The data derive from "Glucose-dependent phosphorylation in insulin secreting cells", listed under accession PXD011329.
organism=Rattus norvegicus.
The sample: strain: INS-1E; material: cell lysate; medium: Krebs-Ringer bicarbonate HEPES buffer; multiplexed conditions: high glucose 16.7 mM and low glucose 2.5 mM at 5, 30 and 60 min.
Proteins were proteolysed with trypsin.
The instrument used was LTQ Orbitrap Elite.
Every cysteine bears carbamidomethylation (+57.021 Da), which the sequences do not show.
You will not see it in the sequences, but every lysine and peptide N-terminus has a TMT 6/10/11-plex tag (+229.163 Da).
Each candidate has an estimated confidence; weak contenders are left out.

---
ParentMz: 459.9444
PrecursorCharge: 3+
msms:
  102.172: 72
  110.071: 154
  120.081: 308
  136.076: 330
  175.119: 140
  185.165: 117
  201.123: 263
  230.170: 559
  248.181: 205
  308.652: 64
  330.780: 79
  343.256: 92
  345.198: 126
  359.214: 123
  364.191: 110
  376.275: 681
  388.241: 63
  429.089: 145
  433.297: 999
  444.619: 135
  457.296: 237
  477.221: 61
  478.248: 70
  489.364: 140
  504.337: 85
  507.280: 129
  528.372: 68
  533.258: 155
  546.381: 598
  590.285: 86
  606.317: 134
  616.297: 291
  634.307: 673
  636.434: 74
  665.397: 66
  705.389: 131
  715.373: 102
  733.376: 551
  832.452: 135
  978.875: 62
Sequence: DMGTVVLGK (prob. 0.99)
Elemental formula: C55[13C]8H110N12[15N]2O17S
Theoretical neutral mass: 1376.8103 Da
Precursor mass error: +0.8 ppm
Share of listed intensity explained: 58%
Backbone bonds with an ion: 7 of 8
Annotation:
201.123	TV internal
230.170	intact tag
345.198	b1
376.275	y1
433.297	y2
528.372	y3-H2O
533.258	b3
546.381	y3
616.297	b4-H2O
634.307	b4
733.376	b5